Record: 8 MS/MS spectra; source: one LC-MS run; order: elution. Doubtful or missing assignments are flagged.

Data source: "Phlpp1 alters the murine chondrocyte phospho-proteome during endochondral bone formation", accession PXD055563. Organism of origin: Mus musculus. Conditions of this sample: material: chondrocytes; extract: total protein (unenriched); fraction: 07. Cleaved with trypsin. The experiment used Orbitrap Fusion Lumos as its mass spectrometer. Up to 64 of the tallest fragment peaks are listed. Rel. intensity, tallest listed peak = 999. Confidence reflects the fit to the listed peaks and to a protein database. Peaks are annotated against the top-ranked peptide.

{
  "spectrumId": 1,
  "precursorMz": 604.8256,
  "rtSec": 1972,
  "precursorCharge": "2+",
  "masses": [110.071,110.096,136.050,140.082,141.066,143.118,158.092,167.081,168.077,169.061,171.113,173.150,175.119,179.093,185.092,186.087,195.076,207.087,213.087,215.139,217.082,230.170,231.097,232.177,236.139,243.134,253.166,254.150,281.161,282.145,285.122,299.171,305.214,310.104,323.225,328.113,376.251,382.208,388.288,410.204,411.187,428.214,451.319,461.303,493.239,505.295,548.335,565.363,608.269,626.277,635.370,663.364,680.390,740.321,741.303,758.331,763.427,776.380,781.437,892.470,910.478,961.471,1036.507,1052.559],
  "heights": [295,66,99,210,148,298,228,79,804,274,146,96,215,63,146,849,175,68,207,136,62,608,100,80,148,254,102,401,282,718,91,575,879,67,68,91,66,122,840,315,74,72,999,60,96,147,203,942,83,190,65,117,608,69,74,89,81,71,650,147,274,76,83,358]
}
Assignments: 143.12: internal GL-CO, 158.09: a2, 168.08: b2-H2O, 169.06: b2-NH3, 171.11: internal GL, 186.09: b2, 213.09: internal ET-H2O, 215.14: internal LE-CO, 217.08: internal TD, 231.10: internal ET, 243.13: internal LE, 281.16: b3-H2O, 282.15: b3-NH3, 299.17: b3, 305.21: cleaved tag, 410.20: b4-H2O, 411.19: b4-NH3, 428.21: b4, 451.32: y1, 548.34: y2-NH3, 565.36: y2, 626.28: b6-H2O, 663.36: y3-NH3, 680.39: y3, 740.32: b7-H2O, 741.30: b7-NH3, 758.33: b7, 763.43: y4-H2O, 781.44: y4, 892.47: y5-H2O, 910.48: y5
Putative peptide: QGLETDNK(tmtpro)
Assignment confidence: 0.99
Molecular formula: C44[13C]7H86N12[15N]2O19
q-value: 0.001
From protein: Myosin-10 (Myh10, Q61879)
Protein's organism: Mus musculus
Neutral mass: 1207.637 Da

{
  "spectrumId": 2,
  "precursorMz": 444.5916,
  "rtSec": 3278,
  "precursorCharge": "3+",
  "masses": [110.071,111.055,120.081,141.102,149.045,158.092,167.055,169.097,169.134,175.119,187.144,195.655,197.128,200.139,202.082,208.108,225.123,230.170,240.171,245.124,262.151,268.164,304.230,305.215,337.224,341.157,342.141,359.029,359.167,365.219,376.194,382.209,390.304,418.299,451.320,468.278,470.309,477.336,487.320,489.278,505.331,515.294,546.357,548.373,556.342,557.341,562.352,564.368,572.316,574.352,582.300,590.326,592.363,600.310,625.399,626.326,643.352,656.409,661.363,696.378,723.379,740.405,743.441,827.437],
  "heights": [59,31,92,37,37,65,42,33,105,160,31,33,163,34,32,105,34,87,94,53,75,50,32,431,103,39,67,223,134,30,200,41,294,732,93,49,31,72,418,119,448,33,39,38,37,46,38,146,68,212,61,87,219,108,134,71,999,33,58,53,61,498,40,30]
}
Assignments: none
Putative peptide: no peptide assigned
Neutral mass: 1330.753 Da

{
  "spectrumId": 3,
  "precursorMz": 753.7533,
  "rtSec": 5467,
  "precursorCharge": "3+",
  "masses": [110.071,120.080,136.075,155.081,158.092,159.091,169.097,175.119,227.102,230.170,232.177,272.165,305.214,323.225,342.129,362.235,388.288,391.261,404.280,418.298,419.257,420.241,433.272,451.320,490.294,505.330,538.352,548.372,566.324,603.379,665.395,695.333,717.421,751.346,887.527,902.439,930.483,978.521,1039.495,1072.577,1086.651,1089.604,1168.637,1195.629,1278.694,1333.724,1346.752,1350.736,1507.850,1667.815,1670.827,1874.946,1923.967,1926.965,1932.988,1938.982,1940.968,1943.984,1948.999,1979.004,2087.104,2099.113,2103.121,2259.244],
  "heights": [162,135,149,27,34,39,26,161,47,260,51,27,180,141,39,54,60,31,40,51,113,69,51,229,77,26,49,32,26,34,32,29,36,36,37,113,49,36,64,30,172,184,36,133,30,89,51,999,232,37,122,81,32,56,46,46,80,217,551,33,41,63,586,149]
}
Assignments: 305.21: cleaved tag, 362.24: b1, 433.27: b2, 451.32: y1, 490.29: b3, 538.35: y2, 603.38: b4, 717.42: b6, 887.53: b8, 930.48: y6, 2259.24: prec
Putative peptide: (tmtpro)-GAGIGGLGITVEGPSESK(tmtpro) with a sodium ion in place of a proton (+21.982 Da); the site is not settled
Assignment confidence: 0.40
Neutral mass: 2258.238 Da

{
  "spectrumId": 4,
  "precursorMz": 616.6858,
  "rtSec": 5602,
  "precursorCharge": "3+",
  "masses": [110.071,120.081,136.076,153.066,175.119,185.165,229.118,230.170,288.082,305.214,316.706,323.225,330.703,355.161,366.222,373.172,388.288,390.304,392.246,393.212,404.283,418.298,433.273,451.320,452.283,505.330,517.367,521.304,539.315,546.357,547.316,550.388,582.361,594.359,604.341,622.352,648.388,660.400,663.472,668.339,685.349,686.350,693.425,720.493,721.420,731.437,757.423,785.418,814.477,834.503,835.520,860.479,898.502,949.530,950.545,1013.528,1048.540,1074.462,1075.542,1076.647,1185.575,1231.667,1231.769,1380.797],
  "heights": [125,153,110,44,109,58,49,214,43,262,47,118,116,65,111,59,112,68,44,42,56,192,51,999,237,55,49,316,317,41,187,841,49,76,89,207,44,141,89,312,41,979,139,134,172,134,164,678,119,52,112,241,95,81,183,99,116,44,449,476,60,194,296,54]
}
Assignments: 120.08: F immonium, 229.12: internal ID, 288.08: internal DN(deam)G, 305.21: cleaved tag, 451.32: y1, 452.28: b1, 521.30: b2-H2O, 539.32: b2, 550.39: y2, 622.35: b3-CH4SO, 663.47: y3, 668.34: b3-H2O, 686.35: b3, 720.49: y4, 721.42: b4-CH4SO, 757.42: a4, 785.42: b4, 834.50: b5-CH4SO, 835.52: y5, 898.50: b5, 949.53: b6-CH4SO, 950.55: y6, 1013.53: b6, 1185.58: b8
Putative peptide: (tmtpro)-FSM(ox)VIDN(deam)GIVK(tmtpro)
Assignment confidence: 0.99
Molecular formula: C71[13C]14H140N14[15N]4O24S
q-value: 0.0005
From protein: Peroxiredoxin-5, mitochondrial (Prdx5, P99029)
Protein's organism: Mus musculus
Neutral mass: 1847.036 Da

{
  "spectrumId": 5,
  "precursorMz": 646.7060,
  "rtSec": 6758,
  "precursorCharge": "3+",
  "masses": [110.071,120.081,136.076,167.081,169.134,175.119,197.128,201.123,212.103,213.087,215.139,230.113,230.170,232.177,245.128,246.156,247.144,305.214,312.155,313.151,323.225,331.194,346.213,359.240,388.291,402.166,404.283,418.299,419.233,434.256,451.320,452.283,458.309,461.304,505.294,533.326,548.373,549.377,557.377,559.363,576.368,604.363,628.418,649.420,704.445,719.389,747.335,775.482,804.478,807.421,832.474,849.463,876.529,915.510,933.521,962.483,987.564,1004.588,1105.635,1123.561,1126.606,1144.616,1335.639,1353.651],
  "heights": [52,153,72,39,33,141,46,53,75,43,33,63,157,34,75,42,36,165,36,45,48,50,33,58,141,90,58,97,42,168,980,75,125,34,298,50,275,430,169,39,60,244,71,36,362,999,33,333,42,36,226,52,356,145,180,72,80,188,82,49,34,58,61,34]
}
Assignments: 120.08: F immonium, 175.12: y1, 197.13: internal LT-H2O, 212.10: internal TQ-H2O, 215.14: internal LT, 230.11: internal TQ, 246.16: y2, 247.14: internal FV, 305.21: cleaved tag, 346.21: internal FVV, 359.24: y3, 434.26: b1, 458.31: y4, 505.29: b2, 557.38: y5, 576.37: a3, 604.36: b3, 704.45: y6, 719.39: b4, 775.48: y7, 804.48: a5, 832.47: b5, 876.53: y8, 915.51: b6-H2O, 933.52: b6, 987.56: y9-NH3, 1004.59: y9, 1105.64: y10, 1144.62: b8-H2O
Putative peptide: (tmtpro)-EAVDLTQTAFVVIAR selected as M+1
Assignment confidence: 0.99
Molecular formula: C81[13C]7H146N20[15N]2O26
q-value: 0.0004
From protein: Phosphoacetylglucosamine mutase (Pgm3, Q9CYR6)
Protein's organism: Mus musculus
Neutral mass: 1937.096 Da (M+1 peak)

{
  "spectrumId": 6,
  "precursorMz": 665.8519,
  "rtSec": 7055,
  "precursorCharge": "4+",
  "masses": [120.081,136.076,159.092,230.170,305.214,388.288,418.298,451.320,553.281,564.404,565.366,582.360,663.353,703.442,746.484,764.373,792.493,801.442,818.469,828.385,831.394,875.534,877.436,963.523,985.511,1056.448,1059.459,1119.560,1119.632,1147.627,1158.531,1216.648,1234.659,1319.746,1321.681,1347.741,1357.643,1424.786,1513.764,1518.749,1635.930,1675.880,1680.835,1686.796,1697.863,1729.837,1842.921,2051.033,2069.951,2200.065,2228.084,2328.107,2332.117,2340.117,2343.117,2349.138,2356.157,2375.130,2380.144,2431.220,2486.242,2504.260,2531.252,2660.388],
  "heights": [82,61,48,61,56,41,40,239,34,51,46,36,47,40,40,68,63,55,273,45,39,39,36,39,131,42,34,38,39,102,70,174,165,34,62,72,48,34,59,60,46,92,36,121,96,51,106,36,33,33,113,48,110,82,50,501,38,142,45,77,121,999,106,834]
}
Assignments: 120.08: F immonium, 136.08: Y immonium, 305.21: cleaved tag, 451.32: y1, 582.36: y2, 703.44: b3, 801.44: b4-NH3, 818.47: b4, 963.52: y5, 1119.63: a7, 1147.63: b7, 1216.65: b8-H2O, 1234.66: b8, 1319.75: a9, 1347.74: b9, 1513.76: y10, 1680.84: b12-NH3, 1697.86: b12, 1729.84: y12, 1842.92: y13, 2069.95: y15-NH3, 2200.07: y16, 2660.39: prec
Putative peptide: (tmtpro)-RLEDLSESIVNDFAYMK(tmtpro) with a sodium ion in place of a proton (+21.982 Da) (unlocalised)
Assignment confidence: 0.90
From protein: Transmembrane emp24 domain-containing protein 10 (Tmed10, Q9D1D4)
Protein's organism: Mus musculus
Neutral mass: 2659.378 Da

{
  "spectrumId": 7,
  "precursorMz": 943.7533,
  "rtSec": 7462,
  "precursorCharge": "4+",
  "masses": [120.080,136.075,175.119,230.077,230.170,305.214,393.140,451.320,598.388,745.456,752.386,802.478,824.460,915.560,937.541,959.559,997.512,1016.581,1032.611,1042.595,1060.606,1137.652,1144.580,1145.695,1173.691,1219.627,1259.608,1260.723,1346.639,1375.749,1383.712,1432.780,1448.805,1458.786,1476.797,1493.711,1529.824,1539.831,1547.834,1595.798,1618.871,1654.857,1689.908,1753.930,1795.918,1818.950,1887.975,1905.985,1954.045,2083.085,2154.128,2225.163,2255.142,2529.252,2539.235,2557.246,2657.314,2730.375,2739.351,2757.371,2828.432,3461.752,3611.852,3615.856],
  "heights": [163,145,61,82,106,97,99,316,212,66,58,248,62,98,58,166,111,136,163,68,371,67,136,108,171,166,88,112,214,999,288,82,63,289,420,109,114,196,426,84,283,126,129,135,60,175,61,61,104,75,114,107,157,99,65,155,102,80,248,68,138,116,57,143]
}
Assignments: 120.08: F immonium, 305.21: cleaved tag, 451.32: y1, 598.39: y2, 745.46: y3, 802.48: y4, 915.56: y5, 959.56: b7, 1032.61: a8, 1042.60: b8-H2O, 1060.61: b8, 1145.70: a9, 1173.69: b9, 1260.72: b10, 1375.75: b11, 1448.81: a12, 1458.79: b12-H2O, 1476.80: b12, 1529.82: b13-H2O, 1547.83: b13, 1618.87: b14, 1654.86: y12, 1689.91: b15, 1753.93: y13, 1818.95: b16, 1887.98: b17-H2O, 1905.99: b17, 1954.05: y15, 2083.09: y16, 2154.13: y17, 2225.16: y18, 2255.14: b20, 2657.31: b24
Putative peptide: (tmtpro)-RTGPAATTLSDTAAAESLVDSSEVTVIGFFK(tmtpro) and a sodium ion in place of a proton (+21.982 Da), position not fixed by the fragments
Assignment confidence: 0.90
From protein: Protein disulfide-isomerase (P4hb, P09103)
Protein's organism: Mus musculus
Neutral mass: 3770.984 Da

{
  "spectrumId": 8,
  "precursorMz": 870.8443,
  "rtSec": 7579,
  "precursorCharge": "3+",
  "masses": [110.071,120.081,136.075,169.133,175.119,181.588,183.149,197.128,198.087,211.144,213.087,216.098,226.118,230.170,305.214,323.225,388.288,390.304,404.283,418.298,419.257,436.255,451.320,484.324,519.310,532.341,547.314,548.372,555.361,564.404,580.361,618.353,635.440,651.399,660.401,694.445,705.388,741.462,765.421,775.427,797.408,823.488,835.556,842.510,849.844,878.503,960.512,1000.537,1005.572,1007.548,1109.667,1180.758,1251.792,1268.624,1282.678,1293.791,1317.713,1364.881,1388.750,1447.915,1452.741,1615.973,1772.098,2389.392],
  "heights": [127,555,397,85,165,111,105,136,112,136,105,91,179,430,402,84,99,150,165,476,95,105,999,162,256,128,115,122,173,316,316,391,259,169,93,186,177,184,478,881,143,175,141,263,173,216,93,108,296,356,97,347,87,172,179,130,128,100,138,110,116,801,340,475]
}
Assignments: none
Putative peptide: no peptide assigned
Neutral mass: 2609.511 Da